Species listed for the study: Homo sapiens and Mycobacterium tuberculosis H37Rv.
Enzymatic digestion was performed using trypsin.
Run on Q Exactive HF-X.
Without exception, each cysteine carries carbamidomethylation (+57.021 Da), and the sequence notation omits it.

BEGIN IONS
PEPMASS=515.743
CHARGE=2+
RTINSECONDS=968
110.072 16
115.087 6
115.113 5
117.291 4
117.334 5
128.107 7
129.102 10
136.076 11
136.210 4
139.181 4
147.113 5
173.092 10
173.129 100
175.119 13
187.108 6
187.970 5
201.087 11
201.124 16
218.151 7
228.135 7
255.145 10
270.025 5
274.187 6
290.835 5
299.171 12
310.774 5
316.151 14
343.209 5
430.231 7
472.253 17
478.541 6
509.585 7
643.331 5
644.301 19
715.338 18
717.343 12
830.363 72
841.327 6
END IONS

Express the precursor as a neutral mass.
The value is 1029.471 Da, the product of (m/z − 1.00728) and 2.

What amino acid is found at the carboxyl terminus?
R, that is, arginine.

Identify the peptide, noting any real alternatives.
SIDAGDEAPR, 0.99

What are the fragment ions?
mz,ion
175.119,y1
343.209,y3
472.253,y4
644.301,y6
715.338,y7
830.363,y8
201.124,b2
316.151,b3
255.145,y2-17
173.129,a2
173.092,int. EA-28
201.087,int. EA

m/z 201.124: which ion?
The ion observed at m/z 201.124 is b2. It represents the first 2 residues (SI), charge 1+.

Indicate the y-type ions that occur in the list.
y1, y3, y4, y6, y7 and y8.

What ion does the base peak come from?
The annotation at m/z 173.129 is a2, which stands for the first 2 residues (SI), charge 1+, minus CO.